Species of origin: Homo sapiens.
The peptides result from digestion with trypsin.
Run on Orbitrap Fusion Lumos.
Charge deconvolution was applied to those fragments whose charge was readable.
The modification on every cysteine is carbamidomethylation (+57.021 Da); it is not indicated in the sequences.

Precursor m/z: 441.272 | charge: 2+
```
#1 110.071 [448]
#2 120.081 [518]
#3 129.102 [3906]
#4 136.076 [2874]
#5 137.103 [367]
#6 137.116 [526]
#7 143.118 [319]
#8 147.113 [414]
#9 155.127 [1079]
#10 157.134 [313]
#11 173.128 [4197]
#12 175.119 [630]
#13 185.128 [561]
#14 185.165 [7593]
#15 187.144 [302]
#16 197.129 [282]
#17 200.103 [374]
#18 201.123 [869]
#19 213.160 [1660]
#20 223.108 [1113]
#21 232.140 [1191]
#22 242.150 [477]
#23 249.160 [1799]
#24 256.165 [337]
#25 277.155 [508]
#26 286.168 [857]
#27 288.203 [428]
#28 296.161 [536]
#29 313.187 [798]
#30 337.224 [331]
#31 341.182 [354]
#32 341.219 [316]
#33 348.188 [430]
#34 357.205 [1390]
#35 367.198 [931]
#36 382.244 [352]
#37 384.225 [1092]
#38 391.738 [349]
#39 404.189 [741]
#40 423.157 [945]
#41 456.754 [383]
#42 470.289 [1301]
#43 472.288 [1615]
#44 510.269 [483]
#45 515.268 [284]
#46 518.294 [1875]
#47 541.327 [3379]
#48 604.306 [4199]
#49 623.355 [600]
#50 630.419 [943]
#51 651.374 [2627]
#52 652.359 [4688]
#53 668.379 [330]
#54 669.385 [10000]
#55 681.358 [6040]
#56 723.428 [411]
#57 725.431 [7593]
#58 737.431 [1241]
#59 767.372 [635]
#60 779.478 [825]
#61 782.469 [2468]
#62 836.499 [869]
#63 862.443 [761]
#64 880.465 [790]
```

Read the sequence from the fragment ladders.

Neutral mass 880.529 Da (precursor m/z 441.272, 2+).

y series | from C-terminus | start H2O + H+ (19.018):
y1 155.127: +136.109 = K(+8.01)
y2 286.168: +131.041 = M
y3 357.205: +71.037 = A
y4 470.289: +113.084 = L/I
y5 541.327: +71.038 = A
y6 669.385: +128.058 = Q
y7 782.469: +113.084 = L/I
Final y -> MH+: 99.07 = V

Take a proton (1.007) as the start and read the b series from the N-terminus:
b2 213.160: +212.153 = a gap that fits L/I + V (order open)
b3 341.219: +128.059 = Q

Assigned peptide VIQALAMK[Label:13C(6)15N(2)], theoretical mass 880.530 Da. These steps cannot tell L from I.

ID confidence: firm
Peaks accounted for:
ion	m/z
y6	669.385
a2	185.165
y6-NH3	652.359
y5	541.327
y7	782.469
b2	213.160
y3	357.205
y4	470.289
int QALA	384.225
y1	155.127
y2	286.168
int IQA	313.187
y1-H2O	137.116
y7++	391.738
int ALA	256.165
b3	341.219